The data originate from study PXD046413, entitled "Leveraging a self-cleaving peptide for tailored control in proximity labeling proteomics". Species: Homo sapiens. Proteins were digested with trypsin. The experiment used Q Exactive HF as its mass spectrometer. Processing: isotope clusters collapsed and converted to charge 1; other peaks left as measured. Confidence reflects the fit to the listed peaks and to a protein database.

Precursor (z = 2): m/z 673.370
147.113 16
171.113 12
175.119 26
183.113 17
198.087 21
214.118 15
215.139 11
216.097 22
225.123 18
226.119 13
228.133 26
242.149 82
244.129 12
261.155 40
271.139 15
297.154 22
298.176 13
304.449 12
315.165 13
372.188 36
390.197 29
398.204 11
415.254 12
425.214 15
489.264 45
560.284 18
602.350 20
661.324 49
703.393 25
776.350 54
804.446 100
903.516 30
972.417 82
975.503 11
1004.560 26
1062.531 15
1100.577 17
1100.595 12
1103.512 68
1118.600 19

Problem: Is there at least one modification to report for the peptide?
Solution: No, none to report.

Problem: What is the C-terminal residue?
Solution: Lysine, K.

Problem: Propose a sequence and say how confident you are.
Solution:
  AGVNTVTTLVENK - confident, 99%

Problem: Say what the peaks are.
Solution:
y1: 147.113
y2: 261.155
y3: 390.197
y4: 489.264
y5: 602.350
y6: 703.393
y7: 804.446
y8: 903.516
y9: 1004.560
y10: 1118.600
b3: 228.133
y2-NH3: 244.129
y3-H2O: 372.188
y10-H2O: 1100.595
b5-H2O: 425.214
NT-H2O internal: 198.087
VN internal: 214.118
TL internal: 215.139
NT internal: 216.097
GVN internal: 271.139
VNT-H2O internal: 297.154
VNT internal: 315.165
VTTL internal: 415.254